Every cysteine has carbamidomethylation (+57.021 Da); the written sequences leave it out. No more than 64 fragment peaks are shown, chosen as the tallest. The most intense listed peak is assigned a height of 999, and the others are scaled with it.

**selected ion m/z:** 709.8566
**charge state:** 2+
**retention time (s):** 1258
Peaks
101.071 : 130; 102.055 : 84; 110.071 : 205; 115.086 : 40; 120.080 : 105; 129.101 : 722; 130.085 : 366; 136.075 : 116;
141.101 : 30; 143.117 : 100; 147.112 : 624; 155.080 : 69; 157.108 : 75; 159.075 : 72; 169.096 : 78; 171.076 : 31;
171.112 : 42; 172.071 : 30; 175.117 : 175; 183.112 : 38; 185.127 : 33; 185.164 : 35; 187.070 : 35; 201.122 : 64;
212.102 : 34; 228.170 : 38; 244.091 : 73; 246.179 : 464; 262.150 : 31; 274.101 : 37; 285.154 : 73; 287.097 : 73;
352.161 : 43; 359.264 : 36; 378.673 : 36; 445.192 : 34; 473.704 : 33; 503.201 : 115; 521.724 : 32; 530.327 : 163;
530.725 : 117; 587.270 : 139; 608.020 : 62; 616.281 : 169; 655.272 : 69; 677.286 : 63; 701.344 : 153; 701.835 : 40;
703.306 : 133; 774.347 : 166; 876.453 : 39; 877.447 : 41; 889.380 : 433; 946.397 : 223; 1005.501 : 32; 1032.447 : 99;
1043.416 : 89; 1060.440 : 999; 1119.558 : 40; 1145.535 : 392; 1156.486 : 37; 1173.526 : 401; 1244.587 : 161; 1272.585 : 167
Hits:
- RCGELSADGNIVK - very high, 99%
Modified residues: only the fixed ones
Molecular formula: C57H99N19O21S
Theoretical neutral mass: 1417.6984 Da
Precursor mass error: +0.2 ppm
Intensity explained: 81%
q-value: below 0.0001
Protein match: 60S ribosomal protein L10 (PTTT1_LOCUS41520, A0A8J9TUZ2)
Species: Phaeodactylum tricornutum
Neutral mass: 1417.699 Da
Peak identities: b10+ = 1060.440, y1-H2O+ = 129.101, y1+ = 147.112, y2+ = 246.179, b8+ = 889.380, b11+ = 1173.526, a11+ = 1145.535, y1-NH3+ = 130.085, b9+ = 946.397, b5+ = 616.281, b12+ = 1272.585, b7+ = 774.347, y5+ = 530.327, y12-H2O+ = 1244.587, precursor-NH3++ = 701.344, b11++ = 587.270, b6+ = 703.306, b10++ = 530.725, b4+ = 503.201, a10+ = 1032.447, b10-NH3+ = 1043.416, imm E = 102.055, internal-ADG = 244.091, internal-GNI = 285.154, internal-DGN = 287.097, internal-SA = 159.075, internal-LS = 201.122, b6++ = 352.161, y2-H2O+ = 228.170, internal-LS-H2O = 183.112, b11-NH3+ = 1156.486, internal-SAD = 274.101, y3+ = 359.264, b7-H2O++ = 378.673, internal-GE = 187.070, b8++ = 445.192, b9++ = 473.704, b10-H2O++ = 521.724, internal-GN = 172.071

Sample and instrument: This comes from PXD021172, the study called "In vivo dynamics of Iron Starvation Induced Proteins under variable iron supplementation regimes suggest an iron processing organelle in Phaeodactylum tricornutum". The origin of the sample is Phaeodactylum tricornutum. Enzymatic digestion was performed using trypsin. The instrument used was Q Exactive Plus.